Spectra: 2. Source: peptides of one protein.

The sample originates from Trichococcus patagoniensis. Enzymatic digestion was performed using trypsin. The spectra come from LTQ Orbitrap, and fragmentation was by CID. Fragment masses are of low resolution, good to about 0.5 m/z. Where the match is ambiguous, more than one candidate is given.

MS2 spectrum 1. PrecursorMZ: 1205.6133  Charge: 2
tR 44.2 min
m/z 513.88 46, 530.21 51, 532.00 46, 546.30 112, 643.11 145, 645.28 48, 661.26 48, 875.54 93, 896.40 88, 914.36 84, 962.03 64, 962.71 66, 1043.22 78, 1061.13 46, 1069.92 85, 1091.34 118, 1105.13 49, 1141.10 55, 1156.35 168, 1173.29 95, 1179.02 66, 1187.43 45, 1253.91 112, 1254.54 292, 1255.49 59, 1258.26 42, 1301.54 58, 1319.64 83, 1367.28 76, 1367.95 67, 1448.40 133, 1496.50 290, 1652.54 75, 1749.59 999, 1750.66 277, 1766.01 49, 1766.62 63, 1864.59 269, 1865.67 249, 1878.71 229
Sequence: GTIFIEPGVEIYEGM[Oxidation]IVGENAR
Match confidence: almost certain, 99%
Assigned peaks: b5+ (532.00), y5+ (546.30), b6-H2O+ (643.11), y6+ (645.28), b6+ (661.26), y16++ (875.54), b9-H2O+ (896.40), b9+ (914.36), b10+ (1043.22), y19++ (1069.92), y10+ (1091.34), b11+ (1156.35), y11+ (1254.54), y11+ M+1 (1255.49), b12-H2O+ (1301.54), b12+ (1319.64), y12+ (1367.28), b13+ (1448.40), y13+ (1496.50), y16+ (1749.59), y16+ M+1 (1750.66), b17+ (1864.59), b17+ M+1 (1865.67), y17+ (1878.71)

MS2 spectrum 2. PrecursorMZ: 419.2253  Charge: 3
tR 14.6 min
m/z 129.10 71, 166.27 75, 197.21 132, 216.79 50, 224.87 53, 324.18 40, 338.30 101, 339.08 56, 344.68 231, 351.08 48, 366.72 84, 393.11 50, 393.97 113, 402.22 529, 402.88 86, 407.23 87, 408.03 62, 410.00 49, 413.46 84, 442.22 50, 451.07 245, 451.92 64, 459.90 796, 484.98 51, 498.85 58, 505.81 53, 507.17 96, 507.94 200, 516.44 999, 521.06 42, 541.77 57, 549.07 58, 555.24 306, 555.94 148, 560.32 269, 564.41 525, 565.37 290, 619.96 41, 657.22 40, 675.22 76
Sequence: [Gln->pyro-Glu]-QILDKNEREK
Match confidence: almost certain, 99%
Assigned peaks: y1-H2O+ (129.10), a2+ (197.21), y3++ (216.79), b3+ or y5++ (338.30), y8+++ (344.68), y6++ (402.22), precursor-H2O+++ (413.46), y7++ (459.90), y8++ (516.44), b9++ (555.24), y5+ (675.22)

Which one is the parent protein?
Large ribosomal subunit assembly factor BipA (bipA, A0A2T5IRC9).

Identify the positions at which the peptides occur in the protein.
GTIFIEPGVEIYEGMIVGENAR (512-533), QILDKNEREK (594-603).

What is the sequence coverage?
The peptides cover 32 of the 612 residues, i.e. 5%.